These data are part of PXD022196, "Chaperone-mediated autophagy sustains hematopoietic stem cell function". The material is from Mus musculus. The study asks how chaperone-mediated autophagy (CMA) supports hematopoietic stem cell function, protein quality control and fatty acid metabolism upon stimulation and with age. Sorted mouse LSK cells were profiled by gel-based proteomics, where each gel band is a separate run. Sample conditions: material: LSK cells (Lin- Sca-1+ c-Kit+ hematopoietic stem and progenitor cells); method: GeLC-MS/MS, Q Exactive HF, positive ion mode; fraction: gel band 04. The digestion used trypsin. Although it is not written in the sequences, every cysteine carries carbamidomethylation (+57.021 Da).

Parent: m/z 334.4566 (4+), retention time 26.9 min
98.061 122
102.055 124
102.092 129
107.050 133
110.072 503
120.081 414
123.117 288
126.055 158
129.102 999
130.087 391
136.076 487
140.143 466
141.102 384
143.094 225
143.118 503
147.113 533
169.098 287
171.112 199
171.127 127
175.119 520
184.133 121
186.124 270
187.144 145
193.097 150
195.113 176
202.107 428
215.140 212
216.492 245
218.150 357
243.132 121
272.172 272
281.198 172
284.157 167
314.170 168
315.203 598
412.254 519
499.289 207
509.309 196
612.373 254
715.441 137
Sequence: GKLEAIITPPPAK
ID confidence: firm
Runners-up: none
Theoretical neutral mass: 1333.7969 Da; Error: +0.3 ppm; Share of listed intensity explained: 46%; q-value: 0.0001; Order taken from the database: G1-K2, L3-A5, I7-T8
Ion assignments: 129.102 is y(1)-18, 315.203 is y(3), 147.113 is y(1), 412.254 is y(4), 130.087 is y(1)-17, 141.102 is b(3)-18(2+), 218.150 is y(2), 169.098 is b(2)-17, 186.124 is b(2), 612.373 is b(6), 499.289 is b(5), 509.309 is y(5), 281.198 is b(3)-18, 314.170 is internal LEA, 102.055 is imm(E)